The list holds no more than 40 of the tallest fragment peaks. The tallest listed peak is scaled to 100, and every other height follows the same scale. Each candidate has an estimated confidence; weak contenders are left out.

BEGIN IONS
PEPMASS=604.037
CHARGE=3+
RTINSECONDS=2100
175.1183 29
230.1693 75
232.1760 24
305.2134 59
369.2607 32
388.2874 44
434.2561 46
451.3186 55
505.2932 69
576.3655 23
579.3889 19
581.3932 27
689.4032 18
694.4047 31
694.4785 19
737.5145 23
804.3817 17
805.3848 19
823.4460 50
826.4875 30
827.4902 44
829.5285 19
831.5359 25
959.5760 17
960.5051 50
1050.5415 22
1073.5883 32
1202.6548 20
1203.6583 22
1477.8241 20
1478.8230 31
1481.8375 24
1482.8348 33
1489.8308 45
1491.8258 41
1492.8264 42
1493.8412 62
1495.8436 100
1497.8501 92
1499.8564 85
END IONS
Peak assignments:
451.32	y1
694.40	y3
823.45	y4
960.51	y5
1073.59	y6
737.51	b1
369.26	b1^2
305.21	whole tag
Best match: [+304.2071]-K[+304.2071]IHENEK[+304.2071] - 98%
Share of listed intensity explained: 22% | Cleavages seen: 5 of 6 | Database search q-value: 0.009 | Source protein: SPARC (SPARC, P09486) | Position in protein: 198-204 | Taxon: Homo sapiens

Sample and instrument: This one is from Homo sapiens. Recorded for this sample: strain: IMR-90; material: lung fibroblast culture supernatant (secretome); method: TMT multiplexed, Orbitrap Fusion Lumos; extract: tryptic peptides. Digestion of the proteins employed trypsin.